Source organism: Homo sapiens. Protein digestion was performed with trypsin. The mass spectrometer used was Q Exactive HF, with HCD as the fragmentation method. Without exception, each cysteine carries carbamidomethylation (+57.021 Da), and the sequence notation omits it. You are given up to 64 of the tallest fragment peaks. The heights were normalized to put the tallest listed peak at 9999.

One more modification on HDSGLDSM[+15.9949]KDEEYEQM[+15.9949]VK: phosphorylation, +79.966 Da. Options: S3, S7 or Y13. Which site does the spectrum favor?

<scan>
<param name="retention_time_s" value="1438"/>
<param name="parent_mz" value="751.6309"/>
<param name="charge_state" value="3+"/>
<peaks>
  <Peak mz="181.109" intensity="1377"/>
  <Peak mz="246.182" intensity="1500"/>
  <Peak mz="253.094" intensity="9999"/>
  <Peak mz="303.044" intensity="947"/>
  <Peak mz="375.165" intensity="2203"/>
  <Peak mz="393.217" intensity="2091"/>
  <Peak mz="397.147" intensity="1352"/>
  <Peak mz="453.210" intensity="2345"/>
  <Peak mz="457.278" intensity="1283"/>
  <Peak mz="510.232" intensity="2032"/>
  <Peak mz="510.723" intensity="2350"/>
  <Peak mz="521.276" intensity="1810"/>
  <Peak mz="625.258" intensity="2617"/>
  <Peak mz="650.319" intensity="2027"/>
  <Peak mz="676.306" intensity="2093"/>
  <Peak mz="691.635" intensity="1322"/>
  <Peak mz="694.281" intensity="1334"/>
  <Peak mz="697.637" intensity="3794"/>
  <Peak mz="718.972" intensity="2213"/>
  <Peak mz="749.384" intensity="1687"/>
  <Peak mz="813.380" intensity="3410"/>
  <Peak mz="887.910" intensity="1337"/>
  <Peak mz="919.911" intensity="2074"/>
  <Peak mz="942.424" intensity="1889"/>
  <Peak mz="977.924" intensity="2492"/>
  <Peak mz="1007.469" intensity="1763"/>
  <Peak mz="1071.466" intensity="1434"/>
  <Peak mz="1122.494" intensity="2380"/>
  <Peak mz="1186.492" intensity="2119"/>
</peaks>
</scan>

The evidence from b4 at 397.147, b5 at 510.232 and b6 at 625.258 fits S7 and not S3. Evidence: y6 at 813.380, y7 at 942.424 and y9 at 1186.492. Fits S7. Does not fit Y13. Site = S7; peptide = HDSGLDS[+79.9663]M[+15.9949]KDEEYEQM[+15.9949]VK.

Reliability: 0.99
Peak annotations: 246.18 [y2]; 393.22 [y3]; 521.28 [y4]; 650.32 [y5]; 813.38 [y6]; 942.42 [y7]; 1071.47 [y8]; 1186.49 [y9]; 253.09 [b2]; 397.15 [b4]; 510.23 [b5]; 625.26 [b6]; 457.28 [y4-CH4SO]; 749.38 [y6-CH4SO]; 1007.47 [y8-CH4SO]; 1122.49 [y9-CH4SO]; 694.28 [b7-H3PO4]; 718.97 [p-H3PO4^3]